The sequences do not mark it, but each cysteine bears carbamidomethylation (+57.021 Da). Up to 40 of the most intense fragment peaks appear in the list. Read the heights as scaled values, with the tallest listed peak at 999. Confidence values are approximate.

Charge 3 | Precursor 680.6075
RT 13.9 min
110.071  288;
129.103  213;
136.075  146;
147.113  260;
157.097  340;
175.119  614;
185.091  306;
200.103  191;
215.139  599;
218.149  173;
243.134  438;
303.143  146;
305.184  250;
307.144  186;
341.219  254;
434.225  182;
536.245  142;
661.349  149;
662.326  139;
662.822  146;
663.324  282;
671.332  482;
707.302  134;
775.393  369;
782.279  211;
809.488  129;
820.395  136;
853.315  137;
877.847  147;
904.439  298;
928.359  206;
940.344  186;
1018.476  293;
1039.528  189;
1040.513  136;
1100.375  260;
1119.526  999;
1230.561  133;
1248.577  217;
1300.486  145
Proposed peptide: SPTSETHSICSACDEACK
Match probability: 0.99
Molecular formula: C78H126N24O34S3; Error: -1.2 ppm; Bonds covered: 9 of 17; Organism: Bos taurus; Order taken from the database: S1-P2, S4-H7, S8-I9, C13-A16
Annotated peaks: imm(H) = 110.071, y1-18 = 129.103, y1 = 147.113, a2 = 157.097, b2 = 185.091, y2 = 307.144, y6 = 782.279, y7 = 853.315, y15^2+ = 877.847, y16^2+ = 928.359, y8 = 940.344, y9 = 1100.375, y11 = 1300.486
Likely interfering peptide: IETNENNLESAK, 2+, precursor 681.33. Ions: y2 = 218.149, b2 = 243.134, y4 = 434.225, y6 = 661.349, y7 = 775.393, y8 = 904.439, y9 = 1018.476, y10 = 1119.526

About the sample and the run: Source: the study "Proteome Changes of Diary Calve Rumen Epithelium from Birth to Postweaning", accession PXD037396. organism=Bos taurus. Recorded for this sample: strain: Holstein; material: rumen epithelium. Digestion enzyme: trypsin. Which instrument and fragmentation? Q Exactive HF and HCD.